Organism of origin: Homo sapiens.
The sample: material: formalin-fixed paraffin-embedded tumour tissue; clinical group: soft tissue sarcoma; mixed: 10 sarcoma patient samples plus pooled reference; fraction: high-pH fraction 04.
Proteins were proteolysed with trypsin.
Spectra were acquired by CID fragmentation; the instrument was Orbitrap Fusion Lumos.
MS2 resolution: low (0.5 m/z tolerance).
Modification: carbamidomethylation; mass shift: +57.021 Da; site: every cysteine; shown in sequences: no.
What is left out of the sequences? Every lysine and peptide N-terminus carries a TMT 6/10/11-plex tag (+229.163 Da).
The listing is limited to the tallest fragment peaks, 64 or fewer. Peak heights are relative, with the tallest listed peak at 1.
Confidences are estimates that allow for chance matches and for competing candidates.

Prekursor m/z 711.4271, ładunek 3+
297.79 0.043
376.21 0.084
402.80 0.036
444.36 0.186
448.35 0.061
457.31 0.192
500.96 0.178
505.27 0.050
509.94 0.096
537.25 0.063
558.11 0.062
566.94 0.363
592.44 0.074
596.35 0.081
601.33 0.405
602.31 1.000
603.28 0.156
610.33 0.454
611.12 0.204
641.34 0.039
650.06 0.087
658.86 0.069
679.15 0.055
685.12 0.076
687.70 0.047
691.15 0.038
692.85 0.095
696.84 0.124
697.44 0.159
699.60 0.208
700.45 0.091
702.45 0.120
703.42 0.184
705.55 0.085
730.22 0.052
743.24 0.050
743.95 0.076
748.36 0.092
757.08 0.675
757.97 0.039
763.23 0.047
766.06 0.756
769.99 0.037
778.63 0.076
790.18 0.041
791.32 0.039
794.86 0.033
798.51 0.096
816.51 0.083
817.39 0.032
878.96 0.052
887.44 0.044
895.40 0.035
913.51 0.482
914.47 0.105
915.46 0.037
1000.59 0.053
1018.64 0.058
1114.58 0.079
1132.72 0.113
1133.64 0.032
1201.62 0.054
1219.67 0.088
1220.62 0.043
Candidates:
- GLHGPLTLNSPLTPEK - 99%
Modifications: only the fixed ones
Precursor error: +8.8 ppm
Bonds covered: 11 of 15
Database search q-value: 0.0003
Protein match: Aldehyde oxidase (AOX1, Q06278)
Position in protein: 1295-1310
Observed mass: 2131.259 Da
Order taken from the database: G1-H3, P5-L6, T7-L8
Identified fragments: 376.21 -> y1; 505.27 -> y2; 602.31 -> y3; 703.42 -> y4; 816.51 -> y5; 913.51 -> y6; 457.31 -> y6++; 769.99 -> y12++; 537.25 -> b3; 297.79 -> b4++; 402.80 -> b6++; 1018.64 -> b8; 509.94 -> b8++; 1132.72 -> b9; 566.94 -> b9++; 1219.67 -> b10; 610.33 -> b10++; 658.86 -> b11++; 766.06 -> b13++; 878.96 -> b15++; 887.44 -> b7-H2O; 1201.62 -> b10-H2O; 601.33 -> b10-H2O++; 650.06 -> b11-H2O++; 757.08 -> b13-H2O++; 500.96 -> y7++ or b8-H2O++; 798.51 -> y13++ or y5-H2O; 705.55 -> p-H2O+++; 603.28 -> y3 isotope; 817.39 -> y5 isotope; 914.47 -> y6 isotope; 1133.64 -> b9 isotope; 1220.62 -> b10 isotope